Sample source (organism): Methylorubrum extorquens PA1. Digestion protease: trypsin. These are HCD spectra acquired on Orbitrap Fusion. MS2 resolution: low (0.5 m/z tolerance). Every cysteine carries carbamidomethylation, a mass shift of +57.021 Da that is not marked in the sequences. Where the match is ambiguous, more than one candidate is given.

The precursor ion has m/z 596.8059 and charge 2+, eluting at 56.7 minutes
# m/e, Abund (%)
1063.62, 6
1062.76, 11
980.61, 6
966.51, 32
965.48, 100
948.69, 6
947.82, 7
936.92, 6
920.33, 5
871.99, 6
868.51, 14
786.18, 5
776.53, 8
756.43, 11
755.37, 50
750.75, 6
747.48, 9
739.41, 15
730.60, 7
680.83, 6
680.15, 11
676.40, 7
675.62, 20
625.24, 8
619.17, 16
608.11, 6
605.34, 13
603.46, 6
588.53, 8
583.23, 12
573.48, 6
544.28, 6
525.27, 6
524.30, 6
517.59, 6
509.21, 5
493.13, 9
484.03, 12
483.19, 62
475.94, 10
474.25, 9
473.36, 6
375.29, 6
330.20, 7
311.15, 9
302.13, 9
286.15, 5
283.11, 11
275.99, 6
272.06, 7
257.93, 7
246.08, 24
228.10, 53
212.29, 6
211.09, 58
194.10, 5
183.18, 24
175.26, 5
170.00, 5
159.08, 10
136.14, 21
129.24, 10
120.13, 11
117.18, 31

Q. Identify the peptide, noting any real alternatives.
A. VQPLFDAMGSK (0.99)

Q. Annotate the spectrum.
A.
ion	m/z
y9	965.48
y9++	483.19
b2-NH3	211.09
b2	228.10
y7	755.37
y9 iso1	966.51
y8	868.51
y7 iso1	756.43
Imm-F	120.13
y1-H2O	129.24
y9-H2O++	474.25
y5	493.13

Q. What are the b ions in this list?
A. b2.

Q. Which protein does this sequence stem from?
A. Putative NAD-binding dehydrogenase, putative 2-hydroxy-3-oxopropionate reductase (TK0001_2611, A0A2N9APH7), residues 142 to 152; number of other genes with the same peptide: 2.

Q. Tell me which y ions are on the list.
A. y5, y7, y8 and y9.

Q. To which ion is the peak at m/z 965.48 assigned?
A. m/z 965.48 is labelled y9, which refers to the last 9 residues (PLFDAMGSK), charge 1+.